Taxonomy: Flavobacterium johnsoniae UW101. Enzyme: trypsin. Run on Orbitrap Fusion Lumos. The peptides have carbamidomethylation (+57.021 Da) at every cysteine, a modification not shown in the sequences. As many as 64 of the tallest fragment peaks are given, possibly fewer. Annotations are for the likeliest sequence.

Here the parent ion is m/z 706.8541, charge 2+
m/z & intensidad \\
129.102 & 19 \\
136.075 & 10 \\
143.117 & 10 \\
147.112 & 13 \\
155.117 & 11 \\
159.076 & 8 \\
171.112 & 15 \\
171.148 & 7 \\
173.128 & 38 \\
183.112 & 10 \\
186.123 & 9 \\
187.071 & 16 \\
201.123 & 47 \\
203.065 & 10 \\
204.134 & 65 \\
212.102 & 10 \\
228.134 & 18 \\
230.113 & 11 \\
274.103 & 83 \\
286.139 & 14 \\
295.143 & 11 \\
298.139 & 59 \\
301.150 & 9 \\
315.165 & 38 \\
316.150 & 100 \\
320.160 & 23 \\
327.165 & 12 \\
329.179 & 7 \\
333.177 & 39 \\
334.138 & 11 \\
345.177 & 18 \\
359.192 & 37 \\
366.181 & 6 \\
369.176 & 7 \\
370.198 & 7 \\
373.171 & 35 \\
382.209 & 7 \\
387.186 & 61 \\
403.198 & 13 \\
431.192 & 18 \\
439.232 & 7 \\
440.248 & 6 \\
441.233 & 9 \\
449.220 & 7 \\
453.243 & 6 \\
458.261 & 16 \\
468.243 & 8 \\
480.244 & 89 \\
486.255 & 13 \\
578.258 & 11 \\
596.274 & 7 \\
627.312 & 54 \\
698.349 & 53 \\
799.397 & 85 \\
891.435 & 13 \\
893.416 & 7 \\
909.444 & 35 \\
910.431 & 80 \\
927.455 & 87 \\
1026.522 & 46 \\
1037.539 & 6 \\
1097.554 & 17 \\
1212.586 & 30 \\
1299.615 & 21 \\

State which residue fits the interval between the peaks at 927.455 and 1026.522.
Gap of 99.067 observed, consistent with residue mass 99.068 for valine (V).

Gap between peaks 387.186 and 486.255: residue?
Gap 99.069: valine (V), residue mass 99.068.

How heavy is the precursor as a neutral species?
Multiplying (m/z − 1.00728) by 2 gives a neutral mass of 1411.694 Da.

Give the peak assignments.
129.102: y1-H2O; 143.117: int AV-CO; 147.112: y1; 159.076: int DA-CO; 171.112: int AV; 173.128: a2; 183.112: b2-H2O; 186.123: y2-H2O; 187.071: int DA; 201.123: b2; 203.065: int SD; 204.134: y2; 212.102: int QT-H2O; 228.134: int VQ; 230.113: int QT; 274.103: int SDA; 286.139: int DAV; 295.143: int FF; 298.139: b3-H2O; 301.150: int QTA; 315.165: y3-H2O; 316.150: b3; 320.160: int TAF; 329.179: int VQT; 333.177: y3; 334.138: int FEG; 359.192: a4; 366.181: int AFF; 369.176: b4-H2O; 373.171: int SDAV; 387.186: b4; 458.261: a5; 468.243: b5-H2O; 480.244: y4; 486.255: b5; 627.312: y5; 698.349: y6; 799.397: y7; 909.444: y8-H2O; 910.431: y8-NH3; 927.455: y8; 1026.522: y9; 1097.554: y10; 1212.586: y11; 1299.615: y12

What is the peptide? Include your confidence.
1. LSDAVQTAFFEGK (confidence 99%)

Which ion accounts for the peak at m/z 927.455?
The identity of the m/z 927.455 peak is y8: the last 8 residues (QTAFFEGK), charge 1+.

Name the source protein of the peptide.
UvrABC system protein A (Fjoh_2429, A5FH69), residues 231 to 243.

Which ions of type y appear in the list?
y1, y2, y3, y4, y5, y6, y7, y8, y9, y10, y11 and y12.

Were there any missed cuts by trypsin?
Missed sites: 0.